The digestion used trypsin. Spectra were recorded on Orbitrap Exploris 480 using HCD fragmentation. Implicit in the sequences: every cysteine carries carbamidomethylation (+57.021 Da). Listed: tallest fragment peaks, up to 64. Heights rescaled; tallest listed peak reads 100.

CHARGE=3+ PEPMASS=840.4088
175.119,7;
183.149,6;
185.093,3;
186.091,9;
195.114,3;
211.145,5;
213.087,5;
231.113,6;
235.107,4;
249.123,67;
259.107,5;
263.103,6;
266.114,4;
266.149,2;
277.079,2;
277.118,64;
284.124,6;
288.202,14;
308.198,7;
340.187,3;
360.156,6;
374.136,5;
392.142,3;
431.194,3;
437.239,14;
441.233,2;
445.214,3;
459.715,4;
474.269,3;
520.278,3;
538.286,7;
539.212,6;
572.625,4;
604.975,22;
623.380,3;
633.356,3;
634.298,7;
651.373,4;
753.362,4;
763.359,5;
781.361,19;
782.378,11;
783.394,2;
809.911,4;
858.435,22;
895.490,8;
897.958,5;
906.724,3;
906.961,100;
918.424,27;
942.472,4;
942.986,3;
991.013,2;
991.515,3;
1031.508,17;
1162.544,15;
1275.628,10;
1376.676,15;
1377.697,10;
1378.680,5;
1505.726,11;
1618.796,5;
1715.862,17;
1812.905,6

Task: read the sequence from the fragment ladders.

The precursor at m/z 840.4088 with charge 3+ has a neutral mass of 2518.205 Da.

y ladder, read from the C-terminal end, beginning with water plus a proton (19.018):
y1 175.119: +156.101 = R
y2 288.202: +113.083 = L/I
y? 474.269: +186.067 = a gap (could be W, or A + D, or E + G, in either order)
y? 634.298: +160.029 = C(+57.02)
y? 781.361: +147.063 = F
y? 918.424: +137.063 = H
y? 1031.508: +113.084 = L/I
y? 1162.544: +131.036 = M
y? 1275.628: +113.084 = L/I
y? 1376.676: +101.048 = T
y? 1505.726: +129.050 = E
y? 1618.796: +113.070 = L/I
y? 1715.862: +97.066 = P
y? 1812.905: +97.043 = P
End of the y ladder to MH+: 706.31 = residues left unassigned

b series, read from the N-terminus, beginning at a proton (1.007):
b2 277.118: +276.111 = a gap (could be E + F, in either order)
b4 539.212: +262.094 = a gap (could be D + F, or M + M, in either order)

b 539.212 plus y 1812.905 differs from the neutral mass plus two protons by 168.10 = a gap (could be A + P, in either order)

So far the sequence reads [276.111 Da][262.094 Da][168.10 Da]PPLETLMLHFC[186.067 Da]LR, with masses in place of the unread parts. I and L are not distinguished.

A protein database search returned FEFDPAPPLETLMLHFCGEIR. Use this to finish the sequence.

Gap 276.111 -> FE (276.111)
Gap 262.094 -> FD (262.095)
Gap 168.10 -> PA (168.090)
Gap 186.067 -> GE (186.064)
Whole peptide: calculated 2518.202 Da, measured 2518.205.

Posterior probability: 0.99
Fragment matches:
175.119  y1
183.149  internal-PL-CO
185.093  internal-DP-CO
195.114  internal-PP
211.145  internal-PL
213.087  internal-DP
235.107  internal-FD-CO
249.123  a2
259.107  b2-H2O
263.103  internal-FD
266.149  internal-PAP
277.118  b2
284.124  internal-DPA
288.202  y2
308.198  internal-PPL
340.187  internal-PLE
360.156  internal-FDP
374.136  internal-EFD-H2O
392.142  internal-EFD
431.194  internal-FDPA
437.239  internal-PPLE
441.233  internal-PLET
459.715  y7(2+)
474.269  y4
538.286  internal-PPLET
539.212  b4
634.298  y5
651.373  internal-PPLETL
753.362  y12(2+)
763.359  y6-H2O
781.361  y6
809.911  y13(2+)
858.435  y14(2+)
897.958  y15-H2O(2+)
906.961  y15(2+)
918.424  y7
942.472  y16(2+)
991.013  y17(2+)
991.515  y17(2+) iso1
1031.508  y8
1162.544  y9
1275.628  y10
1376.676  y11
1505.726  y12
1618.796  y13
1715.862  y14
1812.905  y15